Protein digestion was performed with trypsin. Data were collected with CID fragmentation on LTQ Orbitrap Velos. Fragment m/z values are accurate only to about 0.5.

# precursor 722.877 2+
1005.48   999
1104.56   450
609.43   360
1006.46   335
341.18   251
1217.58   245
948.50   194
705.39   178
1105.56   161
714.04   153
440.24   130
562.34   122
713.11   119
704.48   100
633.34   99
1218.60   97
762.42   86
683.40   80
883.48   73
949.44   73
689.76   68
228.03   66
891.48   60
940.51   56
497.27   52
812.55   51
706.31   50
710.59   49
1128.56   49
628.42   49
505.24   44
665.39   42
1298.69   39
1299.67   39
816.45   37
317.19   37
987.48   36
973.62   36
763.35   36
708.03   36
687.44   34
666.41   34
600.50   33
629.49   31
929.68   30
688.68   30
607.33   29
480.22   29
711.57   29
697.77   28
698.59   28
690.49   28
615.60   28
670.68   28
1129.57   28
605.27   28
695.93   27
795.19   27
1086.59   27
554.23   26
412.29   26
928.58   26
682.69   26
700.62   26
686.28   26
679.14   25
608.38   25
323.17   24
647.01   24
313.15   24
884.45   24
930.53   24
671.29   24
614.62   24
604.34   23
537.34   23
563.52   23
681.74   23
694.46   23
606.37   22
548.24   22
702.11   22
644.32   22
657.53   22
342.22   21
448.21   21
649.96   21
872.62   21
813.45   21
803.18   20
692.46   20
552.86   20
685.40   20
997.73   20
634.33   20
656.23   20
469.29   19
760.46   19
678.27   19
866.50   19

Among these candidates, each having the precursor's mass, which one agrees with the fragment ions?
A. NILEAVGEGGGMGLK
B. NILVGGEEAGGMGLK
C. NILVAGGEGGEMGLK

Option B. Count of matched b and y ions: 17 for A, 26 for B and 15 for C.

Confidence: almost certain
Peak annotations: 448.21 y4, 505.24 y5, 562.34 y6, 633.34 y7, 762.42 y8, 891.48 y9, 948.50 y10, 1005.48 y11, 1104.56 y12, 1217.58 y13, 609.43 y13^2, 341.18 b3, 440.24 b4, 497.27 b5, 683.40 b7, 812.55 b8, 883.48 b9, 940.51 b10, 1128.56 b12, 1298.69 b14, 987.48 y11-18, 1086.59 y12-18, 323.17 b3-18, 480.22 b5-17, 537.34 b6-17, 665.39 b7-18, 866.50 b9-17, 313.15 a3, 412.29 a4, 469.29 a5, 714.04 precursor-18^2, 563.52 y6 isotope, 634.33 y7 isotope, 763.35 y8 isotope, 813.45 b8 isotope, 884.45 b9 isotope, 949.44 y10 isotope, 1006.46 y11 isotope, 1105.56 y12 isotope, 1129.57 b12 isotope, 1218.60 y13 isotope, 1299.67 b14 isotope